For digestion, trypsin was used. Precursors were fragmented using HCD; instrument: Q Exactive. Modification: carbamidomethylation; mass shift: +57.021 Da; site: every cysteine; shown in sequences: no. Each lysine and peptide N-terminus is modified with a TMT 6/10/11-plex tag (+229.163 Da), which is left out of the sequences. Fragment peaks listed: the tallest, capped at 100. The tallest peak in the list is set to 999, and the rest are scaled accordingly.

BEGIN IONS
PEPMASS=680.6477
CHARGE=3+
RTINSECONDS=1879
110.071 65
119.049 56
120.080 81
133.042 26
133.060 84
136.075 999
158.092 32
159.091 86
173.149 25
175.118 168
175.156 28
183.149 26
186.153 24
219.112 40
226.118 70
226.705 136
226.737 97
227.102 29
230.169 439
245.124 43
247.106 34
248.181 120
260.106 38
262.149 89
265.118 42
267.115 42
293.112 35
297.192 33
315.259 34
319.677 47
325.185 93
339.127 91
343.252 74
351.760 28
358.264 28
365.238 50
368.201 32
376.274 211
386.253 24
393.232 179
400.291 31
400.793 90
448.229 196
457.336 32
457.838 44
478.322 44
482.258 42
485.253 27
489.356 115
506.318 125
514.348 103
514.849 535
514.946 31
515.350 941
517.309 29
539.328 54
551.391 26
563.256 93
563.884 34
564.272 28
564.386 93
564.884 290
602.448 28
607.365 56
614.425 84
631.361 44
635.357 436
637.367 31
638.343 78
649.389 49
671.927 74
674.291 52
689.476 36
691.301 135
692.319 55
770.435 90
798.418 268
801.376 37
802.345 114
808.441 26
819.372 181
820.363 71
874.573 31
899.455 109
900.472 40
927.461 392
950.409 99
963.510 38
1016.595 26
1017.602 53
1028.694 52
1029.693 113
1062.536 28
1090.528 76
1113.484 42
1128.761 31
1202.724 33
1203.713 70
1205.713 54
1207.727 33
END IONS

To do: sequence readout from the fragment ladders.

Precursor m/z 680.6477, charge 3+, neutral mass 2038.921 Da.

y fragments, read from the C-terminus, starting with one water and one proton (19.018):
y1 175.118: +156.100 = R
y2 262.149: +87.031 = S
y3 448.229: +186.080 = W
y4 563.256: +115.027 = D
y6 819.372: +256.116 = a gap consistent with Q + Q
y7 950.409: +131.037 = M
y8 1113.484: +163.075 = Y
Difference between MH+ and the last y ion: 926.44 = unidentified residues

b series, read from the N-terminus, starting from a proton (1.007):
b1 393.232: +392.225 = Y with the terminal +229.16
b2 506.318: +113.086 = L/I
b3 635.357: +129.039 = E
b4 798.418: +163.061 = Y
b5 927.461: +129.043 = E
b6 1090.528: +163.067 = Y

Sequence with mass gaps: YLEYEYM(256.116 Da)DWSR. Read L as L or I.

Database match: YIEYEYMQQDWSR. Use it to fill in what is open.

256.116 Da is QQ, whose residues add up to 256.117.
Its calculated mass is 2038.930 Da, and the precursor gives 2038.921.

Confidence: 99%
Interpreted peaks: 136.075 is imm. Y | 158.092 is y1-NH3 | 159.091 is imm. W | 175.118 is y1 | 230.169 is intact tag | 245.124 is y2-NH3 | 262.149 is y2 | 365.238 is a1 | 393.232 is b1 | 448.229 is y3 | 478.322 is a2 | 506.318 is b2 | 563.256 is y4 | 607.365 is a3 | 635.357 is b3 | 674.291 is y5-NH3 | 770.435 is a4 | 798.418 is b4 | 802.345 is y6-NH3 | 819.372 is y6 | 820.363 is y6 iso1 | 899.455 is a5 | 900.472 is a5 iso1 | 927.461 is b5 | 950.409 is y7 | 1062.536 is a6 | 1090.528 is b6 | 1113.484 is y8